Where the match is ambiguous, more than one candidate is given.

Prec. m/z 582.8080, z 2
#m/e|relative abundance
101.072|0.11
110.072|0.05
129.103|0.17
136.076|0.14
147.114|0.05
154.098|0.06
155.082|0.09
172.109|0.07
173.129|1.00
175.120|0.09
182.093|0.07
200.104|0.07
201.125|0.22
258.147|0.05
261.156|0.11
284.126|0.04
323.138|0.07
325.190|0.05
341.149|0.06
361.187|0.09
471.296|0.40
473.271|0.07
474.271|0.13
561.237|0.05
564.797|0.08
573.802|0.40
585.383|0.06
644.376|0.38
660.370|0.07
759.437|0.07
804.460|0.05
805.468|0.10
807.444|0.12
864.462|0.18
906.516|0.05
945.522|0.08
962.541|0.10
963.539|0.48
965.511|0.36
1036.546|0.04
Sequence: QATGYGLLGER
Probability correct: 0.99
PTMs: none | Calculated mass: 1163.5935 Da | Error: +6.8 ppm | Matched intensity: 40% | Bonds covered: 8 of 10 | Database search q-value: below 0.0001 | Source protein: NADP-reducing hydrogenase subunit HndC (DEACI_0389, A0A8S0WQB3) | Precursor neutral mass: 1163.601 Da
Peak labels:
101.072 → a_1
136.076 → imm. Y
172.109 → a_2
175.120 → y_1
182.093 → b_2-H2O
200.104 → b_2
284.126 → b_3-NH3
341.149 → b_4-NH3
361.187 → y_3
474.271 → y_4
561.237 → b_6-NH3
573.802 → precursor-H2O 2+
644.376 → y_6
807.444 → y_7
864.462 → y_8
965.511 → y_9
1036.546 → y_10

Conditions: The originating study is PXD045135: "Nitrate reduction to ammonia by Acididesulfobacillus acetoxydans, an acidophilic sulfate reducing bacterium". Sample species: Acididesulfobacillus acetoxydans. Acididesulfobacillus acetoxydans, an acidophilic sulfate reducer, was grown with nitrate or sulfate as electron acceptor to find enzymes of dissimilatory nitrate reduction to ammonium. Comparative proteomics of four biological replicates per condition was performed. Cells sonicated, proteins reduced, alkylated, captured by protein aggregation capture, trypsin digested, C8 cleanup; nanoLC EASY-nLC1000 C18 50 min gradient, Orbitrap Exploris 480 DDA, MaxQuant LFQ. Sample conditions: strain: DSM 29876; material: cells; medium: anoxic basal medium with glycerol and yeast extract; time: mid-exponential phase; treatment: nitrate as electron acceptor (20 mM nitrate). The digestion used trypsin. Fragmentation by HCD; spectra measured on Orbitrap Exploris 480.